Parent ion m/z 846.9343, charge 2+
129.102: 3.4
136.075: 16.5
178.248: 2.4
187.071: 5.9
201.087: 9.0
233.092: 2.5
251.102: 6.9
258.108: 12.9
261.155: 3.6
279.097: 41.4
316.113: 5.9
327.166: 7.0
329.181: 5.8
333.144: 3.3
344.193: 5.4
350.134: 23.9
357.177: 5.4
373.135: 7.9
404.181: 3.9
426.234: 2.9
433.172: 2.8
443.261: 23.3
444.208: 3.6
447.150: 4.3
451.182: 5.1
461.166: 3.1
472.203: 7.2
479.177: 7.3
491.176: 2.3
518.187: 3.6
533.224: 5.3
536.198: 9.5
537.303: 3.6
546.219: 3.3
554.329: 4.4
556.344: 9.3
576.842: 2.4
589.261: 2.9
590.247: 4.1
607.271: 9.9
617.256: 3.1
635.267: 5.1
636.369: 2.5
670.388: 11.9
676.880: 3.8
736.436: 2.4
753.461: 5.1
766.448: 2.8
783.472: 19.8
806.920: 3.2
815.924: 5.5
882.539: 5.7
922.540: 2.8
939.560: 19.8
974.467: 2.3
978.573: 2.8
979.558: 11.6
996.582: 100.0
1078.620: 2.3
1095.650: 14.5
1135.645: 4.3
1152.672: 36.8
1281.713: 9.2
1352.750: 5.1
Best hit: YDAEGVGGVLNIIMNK, good, 90%
Mods: none | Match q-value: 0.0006 | Order not shown by the fragments: Y1-D2, G7-M14, N15-K16
Assigned peaks: 261.155 [y(2)] | 279.097 [b(2)] | 350.134 [b(3)] | 479.177 [b(4)] | 536.198 [b(5)] | 635.267 [b(6)] | 129.102 [y(1)-18] | 461.166 [b(4)-18] | 518.187 [b(5)-18] | 617.256 [b(6)-18] | 251.102 [a(2)] | 451.182 [a(4)] | 607.271 [a(6)] | 258.108 [internal-AEG] | 316.113 [internal-DAE] | 357.177 [internal-AEGV] | 373.135 [internal-DAEG] | 136.075 [Y immonium]

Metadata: Organism of origin: Prevotella intermedia ATCC 25611 = DSM 20706. The sample: strain: ATCC 25611. Enzyme used for proteolysis: trypsin. Source instrument: Orbitrap Fusion Lumos.